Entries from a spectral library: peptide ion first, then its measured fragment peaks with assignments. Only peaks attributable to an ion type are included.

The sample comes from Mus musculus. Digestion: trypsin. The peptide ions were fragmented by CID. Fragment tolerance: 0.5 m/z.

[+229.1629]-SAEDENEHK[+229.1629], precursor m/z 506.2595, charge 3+
257.26 555 y2 2+
321.76 124 y3 2+
376.27 634 y1
377.24 121 y1 isotope
378.83 352 y4 2+
434.45 753 y5-H2O 2+
443.33 999 y5 2+
513.25 522 y2
514.26 72 y2 isotope
517.25 170 b3
571.34 466 b8 2+
632.22 884 b4
633.22 117 b4 isotope
642.30 39 y3
761.25 280 b5
762.20 58 b5 isotope
875.28 165 b6
876.42 79 b6 isotope
1004.50 320 b7
Reliability: very high